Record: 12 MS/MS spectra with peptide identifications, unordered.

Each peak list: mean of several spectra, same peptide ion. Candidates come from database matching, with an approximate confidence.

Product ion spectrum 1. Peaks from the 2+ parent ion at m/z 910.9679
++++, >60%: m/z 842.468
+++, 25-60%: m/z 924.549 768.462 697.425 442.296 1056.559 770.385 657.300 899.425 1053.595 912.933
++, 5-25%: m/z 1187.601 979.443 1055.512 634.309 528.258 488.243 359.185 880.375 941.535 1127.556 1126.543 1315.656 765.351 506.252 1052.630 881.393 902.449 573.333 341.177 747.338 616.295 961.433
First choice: SAVTFQMDVPATMPVVK (confident, 99%)
Chemical formula: C81H133N19O24S2; Bond coverage: 8 of 16; Protein's organism: Zea mays
Marked peaks:
y4: 442.296
y5 +M: 573.333
y8 +PAT: 842.468
y9 +V: 941.535
y10 +D: 1056.559
y11 +M: 1187.601
y12 +Q: 1315.656
b4: 359.185
b5 +F: 506.252
b6 +Q: 634.309
b7 +M: 765.351
b8 +D: 880.375
b9 +V: 979.443
b4-H2O: 341.177
b5-H2O: 488.243
b6-H2O: 616.295
b7-H2O: 747.338
b9-H2O: 961.433
prec-NH3(2+): 902.449
b8+i: 881.393

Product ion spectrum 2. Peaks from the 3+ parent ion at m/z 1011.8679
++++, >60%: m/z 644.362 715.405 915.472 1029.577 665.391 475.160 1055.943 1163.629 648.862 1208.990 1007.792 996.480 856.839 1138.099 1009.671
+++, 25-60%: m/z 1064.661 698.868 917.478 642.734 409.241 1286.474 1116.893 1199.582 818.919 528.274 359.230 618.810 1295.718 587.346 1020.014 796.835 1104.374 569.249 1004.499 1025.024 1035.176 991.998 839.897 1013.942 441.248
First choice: QAGVPVIGLAAGEPDFDTPAVIAEAGIN[Deamidated]AIR (probable, 90%)
Chemical formula: C135H217N35O44; Bond coverage: 9 of 30
Marked peaks:
y3 +AIR: 359.230
y5 +IN[Deamidated]: 587.346
y6 +G: 644.362
y7 +A: 715.405
y9 +AE: 915.472
y13: 1295.718
y14(2+) +T: 698.868
b7: 665.391
b13: 1163.629
y19-NH3(2+): 991.998
y20-H2O(2+): 1020.014

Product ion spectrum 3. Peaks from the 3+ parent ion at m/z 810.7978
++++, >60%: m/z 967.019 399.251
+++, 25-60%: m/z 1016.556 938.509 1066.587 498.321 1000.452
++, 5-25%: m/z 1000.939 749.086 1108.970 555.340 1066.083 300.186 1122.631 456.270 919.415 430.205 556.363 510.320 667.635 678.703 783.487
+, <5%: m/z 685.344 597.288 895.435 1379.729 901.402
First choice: SVIVVGPSLSLHQC[Carbamidomethyl]GLPLEIAIK (probable, 90%)
Chemical formula: C110H188N28O31S; Bond coverage: 6 of 22; Protein's organism: Zea mays
Marked peaks:
y7: 783.487
y17(2+): 938.509
y18(2+) +G: 967.019
y19(2+) +V: 1016.556
y20(2+) +V: 1066.083
y21(2+) +I: 1122.631
b3 +SVI: 300.186
b4 +V: 399.251
b5 +V: 498.321
b6 +G: 555.340
y20(2+)+i: 1066.587

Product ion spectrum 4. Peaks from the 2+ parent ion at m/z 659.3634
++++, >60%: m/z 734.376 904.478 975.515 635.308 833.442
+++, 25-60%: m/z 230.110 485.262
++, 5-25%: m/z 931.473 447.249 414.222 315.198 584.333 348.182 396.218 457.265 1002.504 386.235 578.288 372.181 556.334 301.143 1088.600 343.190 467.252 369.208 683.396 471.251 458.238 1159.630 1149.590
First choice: TGALAAVVGMVGSGK (confident, 99%)
Chemical formula: C56H100N16O18S; Bond coverage: 10 of 14
Marked peaks:
y4: 348.182
y5 +V: 447.249
y6 +M: 578.288
y7 +G: 635.308
y8 +V: 734.376
y9 +V: 833.442
y10 +A: 904.478
y11 +A: 975.515
y12 +L: 1088.600
y13 +A: 1159.630
b3 +TGA: 230.110
b4 +L: 343.190
b6 +AA: 485.262
b7 +V: 584.333
b8 +V: 683.396
b5-H2O: 396.218
b6-H2O: 467.252
a4: 315.198
a6: 457.265
a7: 556.334
internal VGSG: 301.143

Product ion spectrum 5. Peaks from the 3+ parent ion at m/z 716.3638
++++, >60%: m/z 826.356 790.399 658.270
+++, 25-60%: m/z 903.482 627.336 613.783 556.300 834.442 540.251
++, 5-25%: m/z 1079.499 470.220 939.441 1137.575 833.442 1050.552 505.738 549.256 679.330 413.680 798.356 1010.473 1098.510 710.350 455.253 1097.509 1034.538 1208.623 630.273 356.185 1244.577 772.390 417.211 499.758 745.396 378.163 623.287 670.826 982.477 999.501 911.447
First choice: RDADAEPALASFLYATVLSH (confident, 99%)
Chemical formula: C96H147N25O31; Bond coverage: 12 of 19
Marked peaks:
y3 +LSH: 356.185
y4 +V: 455.253
y5 +T: 556.300
y6 +A: 627.336
y7 +Y: 790.399
y8 +L: 903.482
y9 +F: 1050.552
y10 +S: 1137.575
y11 +A: 1208.623
y14(2+) +PAL: 745.396
b6: 658.270
b7(2+) +P: 378.163
b8 +A: 826.356
b8(2+): 413.680
b9 +L: 939.441
b9(2+): 470.220
b10 +A: 1010.473
b10(2+): 505.738
b11 +S: 1097.509
b11(2+): 549.256
b12 +F: 1244.577
b13(2+) +L: 679.330
y7-H2O: 772.390
b11-H2O: 1079.499
b11-H2O(2+): 540.251
b12-H2O(2+): 613.783
b13-NH3(2+): 670.826
a6: 630.273
a8: 798.356
a9: 911.447
a10: 982.477
prec-H2O(3+): 710.350
b11+i: 1098.510

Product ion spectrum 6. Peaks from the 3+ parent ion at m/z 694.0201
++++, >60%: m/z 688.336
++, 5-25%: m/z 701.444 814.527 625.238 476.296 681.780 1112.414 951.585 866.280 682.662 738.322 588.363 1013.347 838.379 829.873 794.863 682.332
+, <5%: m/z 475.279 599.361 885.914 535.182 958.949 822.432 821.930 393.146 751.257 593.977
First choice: QGDHNSEDFVHLLLSLQK (probable, 90%)
Chemical formula: C91H142N26O30; Bond coverage: 8 of 17; Protein's organism: Zea mays
Marked peaks:
y4: 475.279
y5 +L: 588.363
y6 +L: 701.444
y7 +L: 814.527
y8 +H: 951.585
y8(2+): 476.296
y10(2+) +FV: 599.361
y14(2+): 821.930
y15(3+) +H: 593.977
b5-NH3: 535.182
b7-NH3: 751.257
b8-NH3: 866.280
b9-NH3: 1013.347
b10-NH3: 1112.414
b11-NH3(2+): 625.238
b12-NH3(2+): 681.780
b13-NH3(2+): 738.322
b14-NH3(2+): 794.863
b15-NH3(2+): 838.379
b17-NH3(2+): 958.949
prec-NH3(3+): 688.336
y14(2+)+i: 822.432

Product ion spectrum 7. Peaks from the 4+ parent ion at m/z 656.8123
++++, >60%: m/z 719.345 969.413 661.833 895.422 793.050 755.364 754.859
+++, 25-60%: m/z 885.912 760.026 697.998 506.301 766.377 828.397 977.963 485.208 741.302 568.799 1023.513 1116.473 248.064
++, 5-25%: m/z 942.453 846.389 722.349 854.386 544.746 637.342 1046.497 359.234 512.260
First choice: SC[Carbamidomethyl]VWHALDFADGELKEEMFAIR (confident, 99%)
Chemical formula: C117H174N30O35S2; Bond coverage: 18 of 21
Marked peaks:
y3 +AIR: 359.234
y4 +F: 506.301
y5 +M: 637.342
y6 +E: 766.377
y7 +E: 895.422
y8 +K: 1023.513
y8(2+): 512.260
y9(2+) +L: 568.799
y11(2+) +GE: 661.833
y12(2+) +D: 719.345
y13(2+) +A: 754.859
y14(2+) +F: 828.397
y15(2+) +D: 885.912
y16(2+) +L: 942.453
y17(2+) +A: 977.963
y18(2+) +H: 1046.497
y18(3+): 697.998
y19(3+) +W: 760.026
y20(3+) +V: 793.050
y21(3+) +C[Carbamidomethyl]: 846.389
b2 +SC[Carbamidomethyl]: 248.064
b6: 741.302
b7 +L: 854.386
b8 +D: 969.413
b8(2+): 485.208
b9 +F: 1116.473
y13(2+)+i: 755.364

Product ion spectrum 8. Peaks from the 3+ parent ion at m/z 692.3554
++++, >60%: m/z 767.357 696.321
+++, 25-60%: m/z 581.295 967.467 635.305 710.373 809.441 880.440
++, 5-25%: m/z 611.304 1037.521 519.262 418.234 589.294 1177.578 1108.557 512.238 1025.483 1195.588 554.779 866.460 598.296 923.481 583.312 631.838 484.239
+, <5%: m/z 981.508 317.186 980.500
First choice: TATTHVVVGGGGASLADYTAAR (confident, 99%)
Chemical formula: C88H143N27O31; Bond coverage: 15 of 21
Marked peaks:
y3 +AAR: 317.186
y4 +T: 418.234
y5 +Y: 581.295
y6 +D: 696.321
y7 +A: 767.357
y8 +L: 880.440
y9 +S: 967.467
y9(2+): 484.239
b5: 512.238
b6 +V: 611.304
b7 +V: 710.373
b8 +V: 809.441
b9 +G: 866.460
b10 +G: 923.481
b11 +G: 980.500
b12 +G: 1037.521
b12(2+): 519.262
b13 +A: 1108.557
b13(2+): 554.779
b14 +S: 1195.588
b14(2+): 598.296
b14-H2O: 1177.578
b14-H2O(2+): 589.294
a6: 583.312
b11+i: 981.508

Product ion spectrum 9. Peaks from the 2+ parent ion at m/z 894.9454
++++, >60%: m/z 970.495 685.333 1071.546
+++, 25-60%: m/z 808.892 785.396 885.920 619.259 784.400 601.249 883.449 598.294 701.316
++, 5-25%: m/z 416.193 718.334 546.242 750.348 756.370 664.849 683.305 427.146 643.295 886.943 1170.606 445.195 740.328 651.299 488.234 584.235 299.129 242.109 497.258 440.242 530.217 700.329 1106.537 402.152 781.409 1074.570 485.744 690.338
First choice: TASGGSSAVTSVVSTGHQR (confident, 99%)
Chemical formula: C71H121N25O29; Bond coverage: 11 of 18
Marked peaks:
y3 +HQR: 440.242
y4 +G: 497.258
y5 +T: 598.294
y6 +S: 685.333
y7 +V: 784.400
y8 +V: 883.449
y9 +S: 970.495
y9(2+): 485.744
y10 +T: 1071.546
y11 +V: 1170.606
y13(2+) +SA: 664.849
y17(2+): 808.892
b8: 619.259
b9 +V: 718.334
y16-H2O(2+): 756.370
b3-H2O: 242.109
b4-H2O: 299.129
b7-H2O: 530.217
b8-H2O: 601.249
b9-H2O: 700.329
a9: 690.338
prec-H2O(2+): 885.920

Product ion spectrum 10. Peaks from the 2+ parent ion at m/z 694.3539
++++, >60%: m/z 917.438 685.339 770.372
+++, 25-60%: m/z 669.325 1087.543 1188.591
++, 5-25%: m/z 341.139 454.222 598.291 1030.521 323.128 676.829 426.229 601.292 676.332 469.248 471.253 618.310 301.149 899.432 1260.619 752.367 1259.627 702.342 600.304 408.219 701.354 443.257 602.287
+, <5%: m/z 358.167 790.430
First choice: QATGLFTAEFFR (confident, 99%)
Chemical formula: C65H94N16O18; Bond coverage: 9 of 11
Marked peaks:
y3 +FFR: 469.248
y4 +E: 598.291
y5 +A: 669.325
y6 +T: 770.372
y7 +F: 917.438
y8 +L: 1030.521
y9 +G: 1087.543
y10 +T: 1188.591
y11 +A: 1259.627
b3 +QAT: 301.149
b4 +G: 358.167
b5 +L: 471.253
b6 +F: 618.310
y6-H2O: 752.367
y7-H2O: 899.432
b4-NH3: 341.139
b5-NH3: 454.222
b6-H2O: 600.304
b6-NH3: 601.292
b7-H2O: 701.354
b7-NH3: 702.342
a5: 443.257
prec-H2O(2+): 685.339
b6-NH3+i: 602.287
y11+i: 1260.619

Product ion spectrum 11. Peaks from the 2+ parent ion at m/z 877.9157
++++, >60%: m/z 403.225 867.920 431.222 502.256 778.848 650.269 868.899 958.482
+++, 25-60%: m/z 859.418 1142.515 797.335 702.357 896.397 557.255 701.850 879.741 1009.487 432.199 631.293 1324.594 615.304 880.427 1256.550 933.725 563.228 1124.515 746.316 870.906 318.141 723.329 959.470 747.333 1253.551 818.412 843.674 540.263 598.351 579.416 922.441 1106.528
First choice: PYGIAEDIVFSMPC[Carbamidomethyl]R (confident, 99%)
Chemical formula: C78H119N19O23S2; Bond coverage: 10 of 14; Protein's organism: Zea mays
Marked peaks:
y3 +PC[Carbamidomethyl]R: 432.199
y4 +M: 563.228
y5 +S: 650.269
y6 +F: 797.335
y7 +V: 896.397
y8 +I: 1009.487
y9 +D: 1124.515
y10 +E: 1253.551
y11 +A: 1324.594
b3 +PYG: 318.141
b4 +I: 431.222
b5 +A: 502.256
b6 +E: 631.293
b7 +D: 746.316
b8 +I: 859.418
b9 +V: 958.482
y9-H2O: 1106.528
a4: 403.225
prec-H2O(2+): 868.899
b9+i: 959.470

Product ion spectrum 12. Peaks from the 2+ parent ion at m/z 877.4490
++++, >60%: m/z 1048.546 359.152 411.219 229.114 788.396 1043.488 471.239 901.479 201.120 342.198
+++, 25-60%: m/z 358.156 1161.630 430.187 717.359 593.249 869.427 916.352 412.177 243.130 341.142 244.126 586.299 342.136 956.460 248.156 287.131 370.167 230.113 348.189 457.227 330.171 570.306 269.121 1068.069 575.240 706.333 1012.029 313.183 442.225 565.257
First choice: TAADAYLFLANWLER (confident, 99%)
Chemical formula: C82H120N20O23; Bond coverage: 8 of 14
Marked peaks:
y5: 717.359
y6 +A: 788.396
y7 +L: 901.479
y8 +F: 1048.546
y9 +L: 1161.630
b3 +TAA: 244.126
b4 +D: 359.152
b5 +A: 430.187
b6 +Y: 593.249
b7 +L: 706.333
y2-NH3: 287.131
b4-H2O: 341.142
b5-H2O: 412.177
b6-H2O: 575.240
a6: 565.257
internal LE: 243.130
internal AYL: 348.189

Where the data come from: The sample was sourced from Zea mays. Fragmentation type: CID.